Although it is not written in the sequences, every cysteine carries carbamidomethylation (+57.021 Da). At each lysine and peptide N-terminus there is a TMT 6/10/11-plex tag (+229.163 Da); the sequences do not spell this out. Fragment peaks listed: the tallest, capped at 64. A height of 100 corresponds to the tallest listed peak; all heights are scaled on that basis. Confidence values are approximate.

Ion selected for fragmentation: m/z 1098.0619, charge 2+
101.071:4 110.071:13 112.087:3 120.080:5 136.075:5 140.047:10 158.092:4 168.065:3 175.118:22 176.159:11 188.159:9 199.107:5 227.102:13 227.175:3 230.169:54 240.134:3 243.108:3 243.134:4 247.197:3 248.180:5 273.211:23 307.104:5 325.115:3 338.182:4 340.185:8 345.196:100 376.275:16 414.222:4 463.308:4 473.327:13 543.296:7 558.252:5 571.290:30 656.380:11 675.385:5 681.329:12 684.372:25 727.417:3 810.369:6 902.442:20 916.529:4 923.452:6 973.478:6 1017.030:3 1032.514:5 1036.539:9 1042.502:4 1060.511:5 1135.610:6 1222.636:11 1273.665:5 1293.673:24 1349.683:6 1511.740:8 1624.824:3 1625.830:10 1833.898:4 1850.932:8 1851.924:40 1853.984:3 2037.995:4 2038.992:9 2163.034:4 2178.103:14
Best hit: DPELW(+31.99)ASVLLETNQYR - fairly confident
Calculated mass: 2194.1109 Da; Precursor mass error: -0.8 ppm; Explained intensity: 65%; Backbone bonds with an ion: 12 of 15; Protein's organism: Nematostella vectensis; Measured neutral mass: 2194.109 Da; Stretches of unproven order: P2-E3, T12-Q14
Annotation: 175.118 y1; 338.182 y2; 681.329 y5; 810.369 y6; 923.452 y7; 1036.539 y8; 1135.610 y9; 1222.636 y10; 1293.673 y11; 1511.740 y12; 1624.824 y13; 1850.932 y15; 345.196 b1; 571.290 b3; 684.372 b4; 902.442 b5; 973.478 b6; 1060.511 b7; 158.092 y1-NH3; 1833.898 y15-NH3; 1042.502 b7-H2O; 543.296 a3; 656.380 a4; 1032.514 a7; 199.107 int. PE-CO; 227.102 int. PE; 227.175 int. LL; 243.108 int. NQ; 243.134 int. EL; 340.185 int. PEL; 558.252 int. PELW(+31.99); 101.071 immonium Q; 112.087 immonium R-NH3; 136.075 immonium Y; 230.169 tag ion

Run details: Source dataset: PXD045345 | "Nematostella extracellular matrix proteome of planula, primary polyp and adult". The sample was taken from Nematostella vectensis. Experimental condition: material: decellularized mesoglea (extracellular matrix). Proteolysis: trypsin. MS instrument: Q Exactive.